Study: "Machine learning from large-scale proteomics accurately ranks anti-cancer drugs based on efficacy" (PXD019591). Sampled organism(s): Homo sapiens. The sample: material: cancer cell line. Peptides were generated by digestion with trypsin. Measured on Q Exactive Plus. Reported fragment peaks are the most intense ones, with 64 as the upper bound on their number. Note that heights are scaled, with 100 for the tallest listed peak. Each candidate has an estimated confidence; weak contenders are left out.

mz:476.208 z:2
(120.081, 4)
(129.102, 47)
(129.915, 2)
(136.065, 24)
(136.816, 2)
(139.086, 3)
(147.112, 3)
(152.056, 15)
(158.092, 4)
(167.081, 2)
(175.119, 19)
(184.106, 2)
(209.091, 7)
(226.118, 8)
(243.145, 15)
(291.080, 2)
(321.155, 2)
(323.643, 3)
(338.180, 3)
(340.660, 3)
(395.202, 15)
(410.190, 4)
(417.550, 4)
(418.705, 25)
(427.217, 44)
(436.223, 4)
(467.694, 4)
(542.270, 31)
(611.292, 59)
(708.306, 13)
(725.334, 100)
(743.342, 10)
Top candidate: KNS[Phospho]FGYR
Reliability: 99%
Modifications: phosphorylation on S3
Monoisotopic mass: 950.4011 Da
Explained intensity: 64%
Taxon: Homo sapiens
Measured neutral mass: 950.401 Da
Order not fixed by the main ion series: K1-N2
Peak annotations:
m/z 120.081: immonium F
m/z 158.092: y1-17
m/z 175.119: y1
m/z 226.118: b2-17
m/z 243.145: b2
m/z 321.155: y2-17
m/z 338.180: y2
m/z 395.202: y3
m/z 427.217: precursor-98^2+
m/z 467.694: precursor-17^2+
m/z 542.270: y4
m/z 611.292: y5-98
m/z 725.334: y6-98